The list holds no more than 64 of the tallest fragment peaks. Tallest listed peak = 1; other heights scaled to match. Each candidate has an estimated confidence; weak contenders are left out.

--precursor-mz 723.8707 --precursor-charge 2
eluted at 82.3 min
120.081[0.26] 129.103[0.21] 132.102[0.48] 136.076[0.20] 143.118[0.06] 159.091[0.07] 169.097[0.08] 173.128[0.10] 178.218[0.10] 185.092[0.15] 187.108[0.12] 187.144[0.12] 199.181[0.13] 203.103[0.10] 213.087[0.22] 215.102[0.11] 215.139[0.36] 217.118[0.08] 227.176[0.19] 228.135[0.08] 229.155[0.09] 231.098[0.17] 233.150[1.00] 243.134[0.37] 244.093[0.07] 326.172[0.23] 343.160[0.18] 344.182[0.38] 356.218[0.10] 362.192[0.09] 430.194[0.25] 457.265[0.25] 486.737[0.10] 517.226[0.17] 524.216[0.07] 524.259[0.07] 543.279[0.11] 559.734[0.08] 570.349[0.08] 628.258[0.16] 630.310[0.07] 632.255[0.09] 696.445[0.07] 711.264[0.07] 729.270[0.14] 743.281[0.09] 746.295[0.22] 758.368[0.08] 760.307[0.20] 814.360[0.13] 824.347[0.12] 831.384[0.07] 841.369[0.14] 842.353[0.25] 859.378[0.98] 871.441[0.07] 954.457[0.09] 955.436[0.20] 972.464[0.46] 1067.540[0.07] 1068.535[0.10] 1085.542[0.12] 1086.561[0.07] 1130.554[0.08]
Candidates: {"VDQSSDNIIIETL": 0.99}
Calculated monoisotopic mass: 1445.7250 Da
Precursor error: +1.3 ppm
Intensity explained: 70%
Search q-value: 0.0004
Protein: Amine oxidase [flavin-containing] A (MAOA, P21397)
Location: 247-259
Precursor neutral mass: 1445.727 Da
Annotation: 132.102 is y1 | 187.108 is a2 | 199.181 is II-CO internal | 203.103 is ET-CO internal | 213.087 is ET-H2O internal | 215.102 is b2 | 215.139 is y2-H2O | 227.176 is II internal | 228.135 is NI internal | 231.098 is ET internal | 233.150 is y2 | 243.134 is IE internal | 244.093 is DQ internal | 343.160 is b3 | 344.182 is y3-H2O | 356.218 is IIE internal | 362.192 is y3 | 430.194 is b4 | 457.265 is y4-H2O | 517.226 is b5 | 570.349 is y5-H2O | 632.255 is b6 | 729.270 is b7-NH3 | 746.295 is b7 | 831.384 is a8 | 841.369 is b8-H2O | 842.353 is b8-NH3 | 859.378 is b8 | 954.457 is b9-H2O | 955.436 is b9-NH3 | 972.464 is b9 | 1067.540 is b10-H2O | 1085.542 is b10 | 1086.561 is y10-H2O

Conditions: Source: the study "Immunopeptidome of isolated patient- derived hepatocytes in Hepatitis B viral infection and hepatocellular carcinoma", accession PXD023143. The sample was obtained from Homo sapiens. Keep in mind that nobody digested this sample with a protease before measuring it. For these measurements the instrument was Orbitrap Fusion Lumos and fragmentation was done by HCD.